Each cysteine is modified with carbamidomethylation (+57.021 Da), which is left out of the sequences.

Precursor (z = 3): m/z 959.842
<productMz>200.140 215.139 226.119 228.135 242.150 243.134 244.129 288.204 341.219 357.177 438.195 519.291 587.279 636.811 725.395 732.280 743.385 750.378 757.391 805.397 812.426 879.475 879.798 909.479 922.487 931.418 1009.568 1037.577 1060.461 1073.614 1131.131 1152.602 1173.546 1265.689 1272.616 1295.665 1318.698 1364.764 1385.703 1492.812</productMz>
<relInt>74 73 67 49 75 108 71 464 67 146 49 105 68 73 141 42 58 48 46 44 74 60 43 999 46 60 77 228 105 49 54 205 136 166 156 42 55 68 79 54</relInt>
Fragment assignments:
288.204 y_2
725.395 y_6
812.426 y_7
909.479 y_8
1037.577 y_9
519.291 y_9(2+)
1152.602 y_10
1265.689 y_11
1364.764 y_12
1492.812 y_13
1009.568 y_18(2+)
1073.614 y_19(2+)
1131.131 y_20(2+)
243.134 b_2
357.177 b_3
931.418 b_8
1060.461 b_9
1173.546 b_10
587.279 b_10(2+)
1272.616 b_11
636.811 b_11(2+)
1385.703 b_12
1295.665 b_23(2+)
215.139 a_2
200.140 int KA
226.119 int PQ
228.135 int QV
242.150 int LQ
244.129 int DK
341.219 int VLQ
Proposed sequence: IENMEDKAELVLQVIDKPSPPQDIR
Match probability: 0.99
Molecular formula: C125H209N33O42S
Calculated monoisotopic mass: 2876.4954 Da
Share of listed intensity explained: 89%
Cleavages seen: 18 of 24
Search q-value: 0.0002
Precursor neutral mass: 2876.504 Da
Residues whose order the peaks leave open: I1-E2, M4-E5, P20-D23, I24-R25

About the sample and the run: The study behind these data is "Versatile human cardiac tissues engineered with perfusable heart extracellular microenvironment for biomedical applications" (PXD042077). Derived from Sus scrofa domesticus. Sample conditions: material: decellularized heart extracellular matrix hydrogel. Digestion was done with trypsin. The measurements used Q Exactive HF as the mass spectrometer and HCD for fragmentation.